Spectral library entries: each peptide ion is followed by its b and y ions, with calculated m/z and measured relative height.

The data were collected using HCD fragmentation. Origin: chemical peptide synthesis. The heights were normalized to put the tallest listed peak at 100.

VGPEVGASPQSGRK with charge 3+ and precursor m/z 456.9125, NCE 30
> 147.11;78 "y1"
> 157.10;36 "b2"
> 254.15;13 "b3"
> 336.69;58 "y6^2"
> 380.21;26 "y7^2"
> 383.19;17 "b4"
> 444.24;84 "y9^2"
> 447.27;22 "y4"
> 493.77;94 "y10^2"
> 558.29;54 "y11^2"
> 606.82;48 "y12^2"
> 635.33;100 "y13^2"
> 672.38;30 "y6"
> 887.47;16 "y9"

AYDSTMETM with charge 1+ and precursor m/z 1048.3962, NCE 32
> 150.06;19 "y1"
> 235.11;45 "b2"
> 251.11;40 "y2"
> 350.13;100 "b3"
> 380.15;9 "y3"
> 437.17;17 "b4"
> 538.21;15 "b5"
> 669.25;8 "b6"
> 798.30;6 "b7"

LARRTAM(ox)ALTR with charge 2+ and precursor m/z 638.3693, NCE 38
> 175.12;100 "y1"
> 185.13;6 "b2"
> 276.17;10 "y2"
> 341.23;29 "b3"
> 389.25;7 "y3"
> 460.29;20 "y4"
> 468.26;4 "y8^2"
> 497.33;14 "b4"
> 779.41;5 "y7"

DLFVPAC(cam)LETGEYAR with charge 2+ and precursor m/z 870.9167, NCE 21
> 175.12;1 "y1"
> 229.12;8 "b2"
> 246.16;1 "y2"
> 376.19;66 "b3"
> 409.22;1 "y3"
> 475.26;30 "b4"
> 538.26;1 "y4"
> 549.75;1 "y9^2"
> 572.31;1 "b5"
> 585.27;1 "y10^2"
> 595.28;2 "y5"
> 633.79;57 "y11^2"
> 643.34;1 "b6"
> 683.33;15 "y12^2"
> 696.33;2 "y6"
> 756.86;4 "y13^2"
> 803.38;1 "b7"
> 825.37;3 "y7"
> 916.46;1 "b8"
> 938.46;2 "y8"
> 1045.50;1 "b9"
> 1098.49;3 "y9"
> 1146.55;1 "b10"
> 1169.53;2 "y10"
> 1266.58;100 "y11"
> 1332.61;1 "b12"
> 1365.65;4 "y12"
> 1495.68;1 "b13"
> 1512.72;1 "y13"

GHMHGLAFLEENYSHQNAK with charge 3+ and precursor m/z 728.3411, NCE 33
> 147.11;30 "y1"
> 195.09;100 "b2"
> 218.15;16 "y2"
> 317.15;12 "b6^2"
> 326.13;58 "b3"
> 332.19;24 "y3"
> 342.67;5 "y6^2"
> 352.67;42 "b7^2"
> 424.21;5 "y7^2"
> 426.20;54 "b8^2"
> 460.25;31 "y4"
> 463.19;14 "b4"
> 481.23;12 "y8^2"
> 482.74;26 "b9^2"
> 520.21;14 "b5"
> 545.75;9 "y9^2"
> 547.27;24 "b10^2"
> 597.31;37 "y5"
> 610.27;4 "y10^2"
> 611.79;5 "b11^2"
> 633.29;29 "b6"
> 666.81;4 "y11^2"
> 668.81;4 "b12^2"
> 684.34;61 "y6"
> 704.33;67 "b7"
> 775.87;4 "y13^2"
> 832.41;4 "y14^2"
> 847.41;27 "y7"
> 851.40;81 "b8"
> 860.92;11 "y15^2"
> 929.45;25 "y16^2"
> 961.45;37 "y8"
> 964.48;27 "b9"
> 983.44;4 "b17^2"
> 994.97;5 "y17^2"
> 1090.49;27 "y9"
> 1093.52;15 "b10"
> 1219.53;32 "y10"
> 1222.57;11 "b11"
> 1332.62;10 "y11"
> 1336.61;5 "b12"

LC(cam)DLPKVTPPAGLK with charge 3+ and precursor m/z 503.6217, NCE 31
> 147.11;29 "y1"
> 260.20;7 "y2"
> 274.12;22 "b2"
> 291.68;24 "y6^2"
> 317.22;6 "y3"
> 342.21;4 "y7^2"
> 364.19;2 "b6^2"
> 388.26;1 "y4"
> 389.15;32 "b3"
> 413.73;2 "b7^2"
> 455.79;11 "y9^2"
> 485.31;23 "y5"
> 502.23;8 "b4"
> 504.32;80 "y10^2"
> 560.86;14 "y11^2"
> 582.36;90 "y6"
> 599.29;2 "b5"
> 618.37;42 "y12^2"
> 625.33;4 "b12^2"
> 683.41;45 "y7"
> 698.39;100 "y13^2"
> 782.48;30 "y8"
> 826.45;2 "b7"
> 910.57;8 "y9"
> 927.50;4 "b8"
> 1007.62;24 "y10"
> 1249.66;1 "b12"

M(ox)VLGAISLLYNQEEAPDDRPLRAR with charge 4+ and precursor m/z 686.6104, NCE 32
> 175.12;39 "y1"
> 246.16;6 "y2"
> 247.11;92 "b2"
> 256.84;4 "y6^3"
> 295.18;6 "y7^3"
> 306.70;5 "y5^2"
> 360.20;74 "b3"
> 384.75;66 "y6^2"
> 417.22;5 "b4"
> 442.26;100 "y7^2"
> 488.25;25 "b5"
> 518.27;5 "y13^3"
> 548.30;29 "y9^2"
> 556.28;13 "y14^3"
> 583.82;44 "y10^2"
> 601.34;15 "b6"
> 610.63;27 "y15^3"
> 612.39;10 "y5"
> 648.33;65 "y16^3"
> 648.34;65 "y11^2"
> 686.02;7 "y17^3"
> 688.37;33 "b7"
> 712.87;50 "y12^2"
> 715.03;23 "y18^3"
> 752.73;17 "y19^3"
> 768.50;11 "y6"
> 776.41;13 "y20^3"
> 776.89;46 "y13^2"
> 795.42;58 "y21^3"
> 801.45;19 "b8"
> 833.11;31 "y22^3"
> 833.92;72 "y14^2"
> 883.52;14 "y7"
> 914.54;12 "b9"
> 915.45;87 "y15^2"
> 971.99;44 "y16^2"
> 1028.53;19 "y17^2"
> 1072.05;45 "y18^2"
> 1192.62;5 "y21^2"

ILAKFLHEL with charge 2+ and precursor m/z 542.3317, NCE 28
> 132.10;9 "y1"
> 227.18;44 "b2"
> 261.14;5 "y2"
> 298.21;6 "b3"
> 393.73;5 "y6^2"
> 398.20;22 "y3"
> 412.26;23 "b7^2"
> 426.31;2 "b4"
> 429.25;28 "y7^2"
> 476.78;48 "b8^2"
> 485.79;62 "y8^2"
> 511.29;6 "y4"
> 573.38;5 "b5"
> 658.36;21 "y5"
> 686.46;7 "b6"
> 786.45;23 "y6"
> 823.52;21 "b7"
> 857.49;100 "y7"
> 952.56;2 "b8"
> 970.57;22 "y8"